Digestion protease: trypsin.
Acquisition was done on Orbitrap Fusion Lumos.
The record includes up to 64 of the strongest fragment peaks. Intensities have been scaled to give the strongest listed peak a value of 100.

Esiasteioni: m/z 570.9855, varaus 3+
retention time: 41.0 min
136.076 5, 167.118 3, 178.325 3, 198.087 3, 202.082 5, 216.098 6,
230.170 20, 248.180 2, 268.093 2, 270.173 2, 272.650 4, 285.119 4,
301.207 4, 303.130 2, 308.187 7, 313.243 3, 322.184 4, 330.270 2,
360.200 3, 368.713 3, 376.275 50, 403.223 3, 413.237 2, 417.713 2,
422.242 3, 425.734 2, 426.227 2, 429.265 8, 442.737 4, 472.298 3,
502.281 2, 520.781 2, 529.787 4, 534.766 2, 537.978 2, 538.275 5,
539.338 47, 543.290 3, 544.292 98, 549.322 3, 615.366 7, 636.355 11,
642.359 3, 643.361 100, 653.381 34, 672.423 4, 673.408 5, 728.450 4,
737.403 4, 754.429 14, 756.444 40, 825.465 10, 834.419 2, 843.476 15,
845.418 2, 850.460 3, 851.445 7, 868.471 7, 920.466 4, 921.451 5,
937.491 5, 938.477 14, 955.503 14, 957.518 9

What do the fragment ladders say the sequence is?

The uncharged mass of the precursor at m/z 570.9855 (3+) is 1709.935 Da.

Reading the y ions from the C-terminus, with water plus a proton (19.018) as the start:
y1 376.275: +357.257 = K(+229.16)
y2 539.338: +163.063 = Y
y3 653.381: +114.043 = N
y4 754.429: +101.048 = T
y5 868.471: +114.042 = N
y6 955.503: +87.032 = S
From the last y ion up to MH+: 755.44 = a gap that this step does not resolve

In the b series, reading runs from the N-terminus and begins at a proton (1.007):
b1 301.207: +300.200 = A with the terminal +229.16
b2 429.265: +128.058 = Q
b3 544.292: +115.027 = D
b4 643.361: +99.069 = V
b5 756.444: +113.083 = L/I
b6 843.476: +87.032 = S
b7 957.518: +114.042 = N

The sequence assigned to this spectrum is (+229.16)-AQDVISNTNYK(+229.16), and its computed mass is 1709.935 Da. The ladders do not distinguish L from I.

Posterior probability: 99%
Ions assigned:
| m/z | ion |
|---|---|
| 136.076 | Imm-Y |
| 198.087 | NT-H2O internal |
| 202.082 | SN internal |
| 216.098 | NT internal |
| 230.170 | cleaved tag |
| 270.173 | y2++ |
| 285.119 | SNT-H2O internal |
| 301.207 | b1+ |
| 303.130 | SNT internal |
| 368.713 | y4-H2O++ |
| 376.275 | y1+ |
| 425.734 | y5-H2O++ |
| 426.227 | y5-NH3++ |
| 429.265 | b2+ |
| 539.338 | y2+ |
| 544.292 | b3+ |
| 615.366 | a4+ |
| 636.355 | y3-NH3+ |
| 643.361 | b4+ |
| 653.381 | y3+ |
| 728.450 | a5+ |
| 737.403 | y4-NH3+ |
| 754.429 | y4+ |
| 756.444 | b5+ |
| 825.465 | b6-H2O+ |
| 843.476 | b6+ |
| 850.460 | y5-H2O+ |
| 851.445 | y5-NH3+ |
| 868.471 | y5+ |
| 937.491 | y6-H2O+ |
| 938.477 | y6-NH3+ |
| 955.503 | y6+ |
| 957.518 | b7+ |